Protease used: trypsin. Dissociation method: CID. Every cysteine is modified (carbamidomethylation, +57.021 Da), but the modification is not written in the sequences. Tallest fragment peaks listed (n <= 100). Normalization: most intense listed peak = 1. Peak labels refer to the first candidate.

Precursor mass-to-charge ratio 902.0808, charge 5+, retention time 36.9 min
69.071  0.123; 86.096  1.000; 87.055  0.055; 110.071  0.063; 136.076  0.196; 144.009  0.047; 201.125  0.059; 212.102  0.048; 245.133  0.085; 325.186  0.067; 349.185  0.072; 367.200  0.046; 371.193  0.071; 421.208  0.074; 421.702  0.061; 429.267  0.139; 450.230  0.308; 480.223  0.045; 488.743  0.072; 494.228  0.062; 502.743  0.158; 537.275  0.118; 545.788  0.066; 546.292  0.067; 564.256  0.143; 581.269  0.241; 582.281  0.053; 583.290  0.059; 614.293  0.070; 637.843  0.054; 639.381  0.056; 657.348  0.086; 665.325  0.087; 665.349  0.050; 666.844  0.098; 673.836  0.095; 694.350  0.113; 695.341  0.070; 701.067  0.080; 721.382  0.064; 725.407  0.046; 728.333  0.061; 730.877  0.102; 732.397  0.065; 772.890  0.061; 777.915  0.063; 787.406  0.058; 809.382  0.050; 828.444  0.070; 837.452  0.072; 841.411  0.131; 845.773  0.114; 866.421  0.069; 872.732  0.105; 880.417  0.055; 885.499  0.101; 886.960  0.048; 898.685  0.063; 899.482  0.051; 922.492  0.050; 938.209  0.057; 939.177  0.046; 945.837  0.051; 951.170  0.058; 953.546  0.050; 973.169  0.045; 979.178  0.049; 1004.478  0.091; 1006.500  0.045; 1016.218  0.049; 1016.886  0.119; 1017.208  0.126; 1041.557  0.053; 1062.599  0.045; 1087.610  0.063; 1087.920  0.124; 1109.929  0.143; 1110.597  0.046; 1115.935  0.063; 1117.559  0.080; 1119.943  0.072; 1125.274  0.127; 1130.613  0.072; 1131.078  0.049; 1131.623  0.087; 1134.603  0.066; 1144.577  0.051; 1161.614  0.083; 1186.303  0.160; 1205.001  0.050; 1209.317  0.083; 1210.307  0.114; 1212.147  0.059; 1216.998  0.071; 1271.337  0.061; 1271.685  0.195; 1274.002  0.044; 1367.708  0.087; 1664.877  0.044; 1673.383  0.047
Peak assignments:
86.096,imm(L/I)
450.230,y4
581.269,y5
136.076,imm(Y)
502.743,b8(2+)
429.267,TLLT internal
841.411,b7
694.350,y6
673.836,b11(2+)
1004.478,b8
665.325,b11-NH3(2+)
245.133,LM internal
1209.317,b32(3+)
1161.614,y11
1117.559,b9
421.208,b7(2+)
349.185,y3
837.452,b14(2+)
371.193,IAAD internal
828.444,b14-H2O(2+)
614.293,b5
721.382,b12-H2O(2+)
1087.610,y30(3+)
110.071,imm(H)
777.915,b13-H2O(2+)
494.228,b8-NH3(2+)
1271.337,b34(3+)
201.125,TV internal
87.055,imm(N)
880.417,y8
637.843,y12(2+)
1144.577,y11-NH3
809.382,y7
1016.218,y28(3+)
Putative peptide: IRNDDLNYIQTLLTVSLTLHLLQADEHTLPIAADLMTSSR isolated at M+1 (prob. 65%); IRNDDLNYIQTLLTVSLTLHLLQ(+0.98)ADEHTLPIAADLMTSSR (prob. 20%); none of these (prob. 15%)
Either deamidation, or the instrument picked a heavier isotope.
Neutral mass: 4505.368 Da (M+1 peak)